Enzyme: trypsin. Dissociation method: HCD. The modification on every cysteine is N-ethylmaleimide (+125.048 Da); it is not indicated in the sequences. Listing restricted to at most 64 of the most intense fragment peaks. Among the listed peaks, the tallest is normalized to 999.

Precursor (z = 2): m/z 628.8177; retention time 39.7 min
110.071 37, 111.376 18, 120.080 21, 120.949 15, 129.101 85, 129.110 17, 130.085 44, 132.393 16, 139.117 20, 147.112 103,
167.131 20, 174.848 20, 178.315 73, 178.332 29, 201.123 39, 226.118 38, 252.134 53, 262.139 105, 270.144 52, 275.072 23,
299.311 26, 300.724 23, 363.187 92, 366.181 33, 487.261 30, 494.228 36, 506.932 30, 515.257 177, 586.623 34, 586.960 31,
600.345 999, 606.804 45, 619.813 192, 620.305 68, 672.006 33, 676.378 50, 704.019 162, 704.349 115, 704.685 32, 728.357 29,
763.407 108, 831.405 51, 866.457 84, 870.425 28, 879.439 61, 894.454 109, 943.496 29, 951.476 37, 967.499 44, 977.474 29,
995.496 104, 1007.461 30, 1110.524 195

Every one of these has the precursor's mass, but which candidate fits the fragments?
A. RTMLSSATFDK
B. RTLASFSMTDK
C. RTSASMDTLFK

(B)

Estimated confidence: secure
Peak identities:
120.080,F immonium
129.101,y1-H2O
130.085,y1-NH3
147.112,y1
262.139,y2
363.187,y3
494.228,y4
619.813,precursor-H2O++
620.305,precursor-NH3++
676.378,b6
763.407,b7
866.457,a8
894.454,b8
967.499,a9
995.496,b9
1110.524,b10